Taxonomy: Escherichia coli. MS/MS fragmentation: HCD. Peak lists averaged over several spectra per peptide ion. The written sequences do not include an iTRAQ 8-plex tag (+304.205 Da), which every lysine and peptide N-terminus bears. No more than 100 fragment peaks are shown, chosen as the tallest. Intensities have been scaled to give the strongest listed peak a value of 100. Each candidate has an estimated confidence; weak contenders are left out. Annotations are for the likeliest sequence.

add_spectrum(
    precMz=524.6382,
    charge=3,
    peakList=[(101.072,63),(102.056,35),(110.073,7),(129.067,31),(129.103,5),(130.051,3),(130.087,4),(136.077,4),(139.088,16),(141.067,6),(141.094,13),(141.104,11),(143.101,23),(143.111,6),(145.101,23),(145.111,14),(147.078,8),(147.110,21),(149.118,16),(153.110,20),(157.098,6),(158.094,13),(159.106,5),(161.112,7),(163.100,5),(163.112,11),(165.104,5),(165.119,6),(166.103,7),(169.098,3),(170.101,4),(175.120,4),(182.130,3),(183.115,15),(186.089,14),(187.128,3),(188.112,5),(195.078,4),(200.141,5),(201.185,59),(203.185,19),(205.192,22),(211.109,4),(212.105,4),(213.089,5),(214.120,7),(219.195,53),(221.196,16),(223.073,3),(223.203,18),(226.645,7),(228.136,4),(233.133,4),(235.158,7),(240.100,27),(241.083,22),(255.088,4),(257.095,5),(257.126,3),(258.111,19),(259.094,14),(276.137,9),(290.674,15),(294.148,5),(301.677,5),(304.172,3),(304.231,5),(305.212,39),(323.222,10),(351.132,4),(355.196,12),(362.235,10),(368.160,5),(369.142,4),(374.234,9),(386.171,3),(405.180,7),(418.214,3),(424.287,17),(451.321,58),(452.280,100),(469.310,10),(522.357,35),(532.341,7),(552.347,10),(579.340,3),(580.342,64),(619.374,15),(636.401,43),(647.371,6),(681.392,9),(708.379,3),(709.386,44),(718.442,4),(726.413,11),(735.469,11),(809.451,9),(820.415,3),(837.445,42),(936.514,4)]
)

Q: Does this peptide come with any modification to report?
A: Nope.

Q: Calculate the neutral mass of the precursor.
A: M = (m/z − 1.00728) × 3 = 1570.893 Da.

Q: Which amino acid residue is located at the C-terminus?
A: Lysine, i.e. K.

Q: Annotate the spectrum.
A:
y1	451.32
y2	522.36
y3	636.40
y4	735.47
b1	452.28
b2	580.34
b3	709.39
b4	837.45
b5	936.51
y3-17	619.37
y4-17	718.44
b4-17	820.42
a1	424.29
a2	552.35
a3	681.39
a4	809.45
internal QEQ-18	368.16
internal QEQ	386.17
immonium Q	101.07
immonium E	102.06
whole tag	305.21

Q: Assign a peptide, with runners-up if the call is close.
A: FQEQVNAK
Reliability: 0.99

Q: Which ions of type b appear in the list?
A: b1, b2, b3, b4 and b5.

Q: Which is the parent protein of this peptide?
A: Lysine--tRNA ligase, heat inducible (lysU, P0A8N5), residues 440 to 447.